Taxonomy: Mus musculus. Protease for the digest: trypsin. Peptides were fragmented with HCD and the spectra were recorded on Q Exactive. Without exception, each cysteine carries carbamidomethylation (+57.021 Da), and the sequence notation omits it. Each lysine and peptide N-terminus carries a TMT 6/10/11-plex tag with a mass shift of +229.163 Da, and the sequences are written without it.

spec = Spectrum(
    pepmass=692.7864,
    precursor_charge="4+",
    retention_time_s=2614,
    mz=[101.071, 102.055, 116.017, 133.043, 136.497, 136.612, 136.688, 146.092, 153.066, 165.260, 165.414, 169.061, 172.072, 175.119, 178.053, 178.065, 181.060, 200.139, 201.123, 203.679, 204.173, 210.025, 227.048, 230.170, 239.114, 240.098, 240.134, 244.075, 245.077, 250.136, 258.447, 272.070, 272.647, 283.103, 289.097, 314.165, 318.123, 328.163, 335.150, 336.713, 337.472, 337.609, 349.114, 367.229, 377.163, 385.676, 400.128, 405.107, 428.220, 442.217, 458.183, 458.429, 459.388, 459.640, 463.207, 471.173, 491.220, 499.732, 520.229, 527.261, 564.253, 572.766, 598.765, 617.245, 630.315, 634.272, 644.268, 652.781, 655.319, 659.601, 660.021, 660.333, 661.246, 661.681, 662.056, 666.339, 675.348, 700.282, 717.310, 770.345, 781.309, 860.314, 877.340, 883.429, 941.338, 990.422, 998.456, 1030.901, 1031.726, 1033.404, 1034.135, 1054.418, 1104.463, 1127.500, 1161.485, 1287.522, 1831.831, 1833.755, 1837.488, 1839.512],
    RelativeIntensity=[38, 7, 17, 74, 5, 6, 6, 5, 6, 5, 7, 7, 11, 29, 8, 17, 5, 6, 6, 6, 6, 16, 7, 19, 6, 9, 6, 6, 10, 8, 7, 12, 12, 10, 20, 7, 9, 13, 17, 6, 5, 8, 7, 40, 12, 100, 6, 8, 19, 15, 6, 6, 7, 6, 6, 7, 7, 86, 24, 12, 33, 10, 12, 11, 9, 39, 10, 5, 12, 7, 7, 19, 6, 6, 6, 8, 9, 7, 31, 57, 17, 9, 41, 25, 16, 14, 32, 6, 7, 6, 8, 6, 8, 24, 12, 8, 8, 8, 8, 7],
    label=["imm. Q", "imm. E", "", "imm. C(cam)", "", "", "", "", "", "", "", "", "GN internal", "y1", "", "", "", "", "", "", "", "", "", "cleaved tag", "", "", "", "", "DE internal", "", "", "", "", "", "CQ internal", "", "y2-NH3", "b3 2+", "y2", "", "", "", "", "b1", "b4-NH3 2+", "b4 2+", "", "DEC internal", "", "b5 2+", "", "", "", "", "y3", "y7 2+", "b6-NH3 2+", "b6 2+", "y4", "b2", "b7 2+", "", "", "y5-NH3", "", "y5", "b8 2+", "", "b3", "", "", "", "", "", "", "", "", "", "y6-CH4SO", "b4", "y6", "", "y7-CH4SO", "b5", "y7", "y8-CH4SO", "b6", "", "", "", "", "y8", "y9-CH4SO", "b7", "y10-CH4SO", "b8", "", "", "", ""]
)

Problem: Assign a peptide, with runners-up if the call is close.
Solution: HCQDIDECQQGNLCM[Oxidation]NGQCR - 99%

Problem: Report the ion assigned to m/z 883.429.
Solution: m/z 883.429 corresponds to b5, i.e. the first 5 residues (HCQDI), charge 1+.

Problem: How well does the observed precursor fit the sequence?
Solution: The expected m/z is 692.7871, making the error -1.0 ppm.

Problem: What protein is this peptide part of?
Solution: Latent-transforming growth factor beta-binding protein 1 (Ltbp1, Q8CG19), residues 1068 to 1087.

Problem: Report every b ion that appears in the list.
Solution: b1, b2, b3, b4, b5, b6, b7 and b8.